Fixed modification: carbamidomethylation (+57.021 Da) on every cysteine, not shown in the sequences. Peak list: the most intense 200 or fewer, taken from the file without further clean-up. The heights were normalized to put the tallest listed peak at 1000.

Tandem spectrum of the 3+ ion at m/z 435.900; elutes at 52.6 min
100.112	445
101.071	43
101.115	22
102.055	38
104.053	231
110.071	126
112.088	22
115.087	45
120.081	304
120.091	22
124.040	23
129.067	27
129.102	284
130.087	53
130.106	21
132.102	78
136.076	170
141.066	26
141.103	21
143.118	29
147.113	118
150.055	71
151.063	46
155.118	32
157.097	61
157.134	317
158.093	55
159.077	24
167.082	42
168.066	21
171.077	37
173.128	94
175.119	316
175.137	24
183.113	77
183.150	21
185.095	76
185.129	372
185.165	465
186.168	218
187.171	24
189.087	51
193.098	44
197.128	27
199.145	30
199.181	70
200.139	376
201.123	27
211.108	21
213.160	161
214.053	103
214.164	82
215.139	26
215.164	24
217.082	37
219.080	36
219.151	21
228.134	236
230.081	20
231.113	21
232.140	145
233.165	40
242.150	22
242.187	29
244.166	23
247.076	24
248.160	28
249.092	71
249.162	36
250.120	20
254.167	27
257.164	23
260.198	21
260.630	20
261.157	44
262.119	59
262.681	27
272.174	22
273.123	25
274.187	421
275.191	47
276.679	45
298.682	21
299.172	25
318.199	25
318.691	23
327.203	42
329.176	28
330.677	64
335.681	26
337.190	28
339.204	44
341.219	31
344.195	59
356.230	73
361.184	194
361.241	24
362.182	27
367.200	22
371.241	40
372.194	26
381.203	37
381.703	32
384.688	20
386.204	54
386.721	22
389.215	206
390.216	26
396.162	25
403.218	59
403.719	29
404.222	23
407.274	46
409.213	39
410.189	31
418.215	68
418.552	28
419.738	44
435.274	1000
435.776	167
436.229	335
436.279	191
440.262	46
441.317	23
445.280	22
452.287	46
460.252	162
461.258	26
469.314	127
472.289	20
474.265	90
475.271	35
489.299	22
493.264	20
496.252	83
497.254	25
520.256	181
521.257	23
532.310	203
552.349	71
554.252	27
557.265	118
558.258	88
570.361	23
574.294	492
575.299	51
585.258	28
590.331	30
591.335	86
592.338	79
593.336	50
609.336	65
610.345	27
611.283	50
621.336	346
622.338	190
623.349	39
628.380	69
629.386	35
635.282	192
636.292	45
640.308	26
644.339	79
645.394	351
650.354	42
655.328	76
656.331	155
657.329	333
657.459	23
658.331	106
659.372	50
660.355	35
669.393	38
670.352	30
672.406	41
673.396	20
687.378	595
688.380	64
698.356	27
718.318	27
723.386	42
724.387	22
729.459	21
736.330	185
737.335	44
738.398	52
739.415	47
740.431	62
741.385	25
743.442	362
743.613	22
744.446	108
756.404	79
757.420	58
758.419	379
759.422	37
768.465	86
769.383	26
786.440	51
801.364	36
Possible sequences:
1. KLNLTTDMDVR, probability 0.99
Monoisotopic mass: 1304.6758 Da
Explained intensity: 15%
Cleavages seen: 9 of 10
Order not shown by the fragments: K1-L2
Labelled peaks:
| m/z | ion |
|---|---|
| 175.12 | y1 |
| 274.19 | y2 |
| 389.22 | y3 |
| 520.26 | y4 |
| 260.63 | y4^2 |
| 635.28 | y5 |
| 736.33 | y6 |
| 242.19 | b2 |
| 356.23 | b3 |
| 469.31 | b4 |
| 570.36 | b5 |
| 786.44 | b7 |
| 158.09 | y1-NH3 |
| 257.16 | y2-NH3 |
| 718.32 | y6-H2O |
| 410.19 | y7-H2O^2 |
| 339.20 | b3-NH3 |
| 452.29 | b4-NH3 |
| 552.35 | b5-H2O |
| 276.68 | b5-H2O^2 |
| 327.20 | b6-H2O^2 |
| 441.32 | a4 |
| 104.05 | imm M |
| 112.09 | imm R-NH3 |
| 275.19 | y2 13C |
| 390.22 | y3 13C |
| 521.26 | y4 13C |
| 737.34 | y6 13C |
Probable co-eluting peptide: LALNVEGR [z=2] - b2 185.13, y2 232.14, y3 361.18, y4 460.25, y5 574.29, y6 687.38, y7 758.42

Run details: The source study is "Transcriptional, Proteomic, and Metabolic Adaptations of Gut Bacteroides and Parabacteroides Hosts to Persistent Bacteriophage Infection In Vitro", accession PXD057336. The protease used was trypsin. The spectra come from Orbitrap Exploris 480, and fragmentation was by HCD.